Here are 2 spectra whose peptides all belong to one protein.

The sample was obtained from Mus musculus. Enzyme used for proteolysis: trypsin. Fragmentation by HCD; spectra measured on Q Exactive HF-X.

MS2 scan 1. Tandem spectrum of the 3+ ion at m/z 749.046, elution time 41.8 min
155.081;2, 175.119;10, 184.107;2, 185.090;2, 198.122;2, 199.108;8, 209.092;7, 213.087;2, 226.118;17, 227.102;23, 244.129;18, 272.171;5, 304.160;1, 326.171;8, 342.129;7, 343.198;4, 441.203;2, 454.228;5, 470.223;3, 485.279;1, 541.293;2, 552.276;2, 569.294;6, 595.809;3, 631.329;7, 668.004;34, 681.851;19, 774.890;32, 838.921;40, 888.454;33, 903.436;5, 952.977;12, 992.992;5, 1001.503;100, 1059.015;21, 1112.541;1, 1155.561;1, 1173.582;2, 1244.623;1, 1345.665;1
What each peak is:
y1: 175.119
y2: 304.160
y10^2+: 595.809
y11^2+: 631.329
y12^2+: 681.851
y13^2+: 774.890
y14^2+: 838.921
y15^2+: 888.454
y16^2+: 952.977
y17^2+: 1001.503
y17^3+: 668.004
y18^2+: 1059.015
b2: 244.129
b4: 470.223
b5: 569.294
y10-NH3: 1173.582
y11-NH3: 1244.623
y12-NH3: 1345.665
y17-NH3^2+: 992.992
b2-H2O: 226.118
b2-NH3: 227.102
a5: 541.293
internal DP-CO: 185.090
internal DP: 213.087
internal PEV: 326.171
internal DPE: 342.129
internal PEVQ: 454.228
Candidate peptides: {"KDPEVQWTASTSVEQVRER": "99%"}

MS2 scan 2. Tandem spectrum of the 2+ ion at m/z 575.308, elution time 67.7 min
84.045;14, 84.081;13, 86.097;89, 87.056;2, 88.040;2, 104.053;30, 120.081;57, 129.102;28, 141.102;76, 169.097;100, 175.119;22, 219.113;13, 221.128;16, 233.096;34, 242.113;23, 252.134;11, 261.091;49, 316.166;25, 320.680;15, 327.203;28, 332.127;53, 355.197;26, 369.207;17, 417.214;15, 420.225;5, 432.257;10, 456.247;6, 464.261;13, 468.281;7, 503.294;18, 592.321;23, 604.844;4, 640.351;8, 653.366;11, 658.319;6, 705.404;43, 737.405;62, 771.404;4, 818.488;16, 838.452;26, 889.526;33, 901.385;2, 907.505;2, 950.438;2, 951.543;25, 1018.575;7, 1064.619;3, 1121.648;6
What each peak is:
y1: 175.119
y4: 464.261
y5: 592.321
y6: 705.404
y7: 818.488
y8: 889.526
y9: 1018.575
b2: 261.091
b3: 332.127
a2: 233.096
internal AF: 219.113
immonium E-H2O: 84.045
immonium L/I: 86.097
immonium M: 104.053
immonium F: 120.081
Candidate peptides: {"MEAILQAFAR": "99%"}

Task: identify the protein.
Inactive histone-lysine N-methyltransferase 2E (Kmt2e, Q3UG20).